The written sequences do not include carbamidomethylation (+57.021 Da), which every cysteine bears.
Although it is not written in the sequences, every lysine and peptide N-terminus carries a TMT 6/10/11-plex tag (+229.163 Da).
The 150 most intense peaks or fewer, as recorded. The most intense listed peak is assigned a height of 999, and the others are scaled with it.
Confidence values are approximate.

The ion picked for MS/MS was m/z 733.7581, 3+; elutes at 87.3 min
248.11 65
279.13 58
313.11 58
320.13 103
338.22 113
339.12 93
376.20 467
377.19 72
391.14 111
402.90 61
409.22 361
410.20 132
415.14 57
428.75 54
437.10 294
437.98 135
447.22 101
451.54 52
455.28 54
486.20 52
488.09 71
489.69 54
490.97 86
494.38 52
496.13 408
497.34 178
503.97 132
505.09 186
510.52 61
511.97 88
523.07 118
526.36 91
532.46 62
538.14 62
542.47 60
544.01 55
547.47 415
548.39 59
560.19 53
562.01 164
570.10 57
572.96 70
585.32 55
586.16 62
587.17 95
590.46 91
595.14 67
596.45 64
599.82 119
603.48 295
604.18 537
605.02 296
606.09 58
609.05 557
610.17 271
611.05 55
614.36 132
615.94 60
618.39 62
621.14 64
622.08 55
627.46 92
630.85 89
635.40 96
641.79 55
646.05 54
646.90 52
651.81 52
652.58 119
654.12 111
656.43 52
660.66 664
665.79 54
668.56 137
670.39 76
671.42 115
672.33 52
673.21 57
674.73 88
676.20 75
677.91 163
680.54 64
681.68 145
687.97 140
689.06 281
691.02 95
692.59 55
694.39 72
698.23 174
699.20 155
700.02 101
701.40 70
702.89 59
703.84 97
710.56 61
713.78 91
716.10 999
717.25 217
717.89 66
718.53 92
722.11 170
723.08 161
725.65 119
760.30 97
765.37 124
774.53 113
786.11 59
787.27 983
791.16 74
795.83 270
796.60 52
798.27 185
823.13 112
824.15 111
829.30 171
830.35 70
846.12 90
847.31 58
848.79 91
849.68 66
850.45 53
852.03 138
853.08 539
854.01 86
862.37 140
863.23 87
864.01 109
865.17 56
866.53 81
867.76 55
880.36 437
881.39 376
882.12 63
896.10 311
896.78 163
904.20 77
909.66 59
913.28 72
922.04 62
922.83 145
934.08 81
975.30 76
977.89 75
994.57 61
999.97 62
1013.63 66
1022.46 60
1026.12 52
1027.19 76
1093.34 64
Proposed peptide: TYTGLSGLALLGTIISAYR - 0.99
Mods: only the fixed ones | Formula: C98[13C]4H168N23[15N]O29 | Monoisotopic mass: 2198.2514 Da | Matched intensity: 27% | Cleavages seen: 11 of 18 | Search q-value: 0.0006 | Source protein: E3 ubiquitin-protein ligase AMFR (AMFR, Q9UKV5) | Position in protein: 16-34 | Organism: Homo sapiens | Order not shown by the fragments: T1-G4, S6-L8, T13-I14, Y18-R19
Assignments:
  338.22 y2
  391.14 y3-H2O
  409.22 y3
  410.20 y3 isotope
  496.13 y4
  547.47 b9(2+)
  604.18 b10(2+)
  609.05 y5
  610.17 y5 isotope
  660.66 b11(2+)
  689.06 b12(2+)
  765.37 b5
  774.53 y15(2+)
  795.83 b14(2+)
  862.37 y8-H2O
  863.23 y8-H2O isotope
  880.36 y8
  896.10 b16(2+)
  1022.46 b8

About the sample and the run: Derived from Homo sapiens. Experimental condition: material: cells (streptavidin-enriched proximity-labeled proteins); genotype: doxycycline-inducible AT1R-APEX overexpression; extract: biotin-streptavidin enrichment; method: TMT multiplexed labeling, Orbitrap. The proteins were cleaved with trypsin. Fragmentation = CID. The fragment scans are low resolution (about ±0.5 m/z).